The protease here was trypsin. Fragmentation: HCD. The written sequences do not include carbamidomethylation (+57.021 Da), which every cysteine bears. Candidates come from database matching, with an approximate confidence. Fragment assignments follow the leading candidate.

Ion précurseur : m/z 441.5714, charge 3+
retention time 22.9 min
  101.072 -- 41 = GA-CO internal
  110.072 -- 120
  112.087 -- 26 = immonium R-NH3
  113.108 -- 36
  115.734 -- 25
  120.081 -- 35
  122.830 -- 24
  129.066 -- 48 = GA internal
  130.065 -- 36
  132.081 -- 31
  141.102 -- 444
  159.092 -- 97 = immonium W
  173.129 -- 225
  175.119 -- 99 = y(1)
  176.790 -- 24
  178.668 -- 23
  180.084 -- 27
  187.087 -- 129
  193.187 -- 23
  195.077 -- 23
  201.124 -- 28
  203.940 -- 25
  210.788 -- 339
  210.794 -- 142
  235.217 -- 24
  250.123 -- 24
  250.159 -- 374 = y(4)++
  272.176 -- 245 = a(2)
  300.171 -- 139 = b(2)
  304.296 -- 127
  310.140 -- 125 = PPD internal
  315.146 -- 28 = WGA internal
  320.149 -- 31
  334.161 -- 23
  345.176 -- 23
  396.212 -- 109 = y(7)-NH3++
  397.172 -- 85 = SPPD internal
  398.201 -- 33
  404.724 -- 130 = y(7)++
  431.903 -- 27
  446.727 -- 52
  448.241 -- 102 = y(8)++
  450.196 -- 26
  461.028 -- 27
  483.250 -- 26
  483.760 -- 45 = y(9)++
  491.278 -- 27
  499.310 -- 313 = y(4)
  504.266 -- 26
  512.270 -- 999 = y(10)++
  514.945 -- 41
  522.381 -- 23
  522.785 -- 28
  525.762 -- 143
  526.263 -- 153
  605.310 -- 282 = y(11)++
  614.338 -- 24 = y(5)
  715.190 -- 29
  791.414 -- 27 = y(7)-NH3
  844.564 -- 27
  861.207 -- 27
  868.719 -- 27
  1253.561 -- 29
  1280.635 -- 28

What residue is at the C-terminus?
That is arginine (R).

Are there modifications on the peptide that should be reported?
No modification to report.

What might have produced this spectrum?
LWGASPPDPARR
Estimated confidence: confident
Other possibilities: n/a

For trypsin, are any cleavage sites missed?
Missed sites: 1, after R11.